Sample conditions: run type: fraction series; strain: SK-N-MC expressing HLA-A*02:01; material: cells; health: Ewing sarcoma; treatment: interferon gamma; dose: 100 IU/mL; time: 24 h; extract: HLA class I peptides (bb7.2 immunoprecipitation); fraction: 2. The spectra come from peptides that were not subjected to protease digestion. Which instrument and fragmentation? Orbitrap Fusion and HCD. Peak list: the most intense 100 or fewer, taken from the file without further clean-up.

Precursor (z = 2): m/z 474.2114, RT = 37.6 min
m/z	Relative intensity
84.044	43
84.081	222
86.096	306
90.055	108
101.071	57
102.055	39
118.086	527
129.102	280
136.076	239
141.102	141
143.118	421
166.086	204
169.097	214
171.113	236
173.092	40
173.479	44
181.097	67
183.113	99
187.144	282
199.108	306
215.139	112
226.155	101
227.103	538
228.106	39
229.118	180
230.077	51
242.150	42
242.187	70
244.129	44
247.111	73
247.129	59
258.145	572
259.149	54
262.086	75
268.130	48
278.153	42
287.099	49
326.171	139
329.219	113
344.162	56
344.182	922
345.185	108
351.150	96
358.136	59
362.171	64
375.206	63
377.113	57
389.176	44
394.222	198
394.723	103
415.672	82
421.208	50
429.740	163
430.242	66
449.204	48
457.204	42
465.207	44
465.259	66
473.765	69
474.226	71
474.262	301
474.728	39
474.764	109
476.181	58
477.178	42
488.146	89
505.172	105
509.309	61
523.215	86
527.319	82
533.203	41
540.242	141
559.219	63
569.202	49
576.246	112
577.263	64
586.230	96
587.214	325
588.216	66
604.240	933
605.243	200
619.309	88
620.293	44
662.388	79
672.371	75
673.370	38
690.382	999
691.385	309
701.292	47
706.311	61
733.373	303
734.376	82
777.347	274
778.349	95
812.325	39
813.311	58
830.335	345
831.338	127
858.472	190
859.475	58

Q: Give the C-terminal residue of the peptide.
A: Residue: valine (V).

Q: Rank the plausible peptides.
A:
* VM[+15.9949]NDGAPEV, 0.99

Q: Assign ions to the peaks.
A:
* 118.086 = y1
* 247.129 = y2
* 344.182 = y3
* 247.111 = b2
* 476.181 = b4
* 533.203 = b5
* 604.240 = b6
* 701.292 = b7
* 830.335 = b8
* 229.118 = y2-18
* 326.171 = y3-18
* 183.113 = b2-64
* 540.242 = b6-64
* 586.230 = b6-18
* 587.214 = b6-17
* 812.325 = b8-18
* 813.311 = b8-17
* 576.246 = a6
* 465.207 = p-18^2
* 287.099 = internal NDG
* 358.136 = internal NDGA
* 377.113 = internal M[+15.9949]ND
* 84.044 = imm. E-18
* 102.055 = imm. E
* 345.185 = y3 iso1
* 588.216 = b6-17 iso1
* 605.243 = b6 iso1
* 831.338 = b8 iso1
Probable co-eluting peptide: KLSPTYPAA, 2+, precursor 474.26. Ions: y1 90.055, b2 242.187, y3 258.145, b3 329.219, y4 421.208, b5 527.319, y6 619.309, b6 690.382, b8 858.472